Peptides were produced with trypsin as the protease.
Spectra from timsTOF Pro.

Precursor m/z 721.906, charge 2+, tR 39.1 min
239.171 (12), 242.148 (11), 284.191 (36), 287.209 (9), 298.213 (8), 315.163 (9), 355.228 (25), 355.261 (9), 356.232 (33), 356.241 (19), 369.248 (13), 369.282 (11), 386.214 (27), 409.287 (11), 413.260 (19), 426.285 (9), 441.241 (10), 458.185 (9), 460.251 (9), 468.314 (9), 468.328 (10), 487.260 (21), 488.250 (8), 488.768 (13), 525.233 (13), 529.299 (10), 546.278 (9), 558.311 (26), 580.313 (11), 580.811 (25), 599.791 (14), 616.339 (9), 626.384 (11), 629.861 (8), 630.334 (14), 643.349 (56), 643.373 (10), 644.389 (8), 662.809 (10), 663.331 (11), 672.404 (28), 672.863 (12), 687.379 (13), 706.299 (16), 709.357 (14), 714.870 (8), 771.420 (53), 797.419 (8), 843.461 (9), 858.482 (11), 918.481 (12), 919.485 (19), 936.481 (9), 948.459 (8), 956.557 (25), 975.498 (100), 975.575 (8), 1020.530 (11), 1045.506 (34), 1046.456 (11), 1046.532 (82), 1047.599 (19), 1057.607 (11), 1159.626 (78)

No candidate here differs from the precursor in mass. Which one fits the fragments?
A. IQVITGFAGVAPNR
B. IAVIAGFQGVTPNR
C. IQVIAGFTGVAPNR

B; IAVIAGFQGVTPNR. How many b and y ions match? 3 for A, 16 for B and 4 for C.

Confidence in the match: confident
Identified fragments:
242.148  internal-IAG
284.191  b3
386.214  y3
468.314  b5
487.260  y4
488.250  y9++
580.313  y11++
629.861  y12++
643.349  y6
672.404  b7
771.420  y7
918.481  y8
956.557  b10
975.498  y9
1046.532  y10
1057.607  b11
1159.626  y11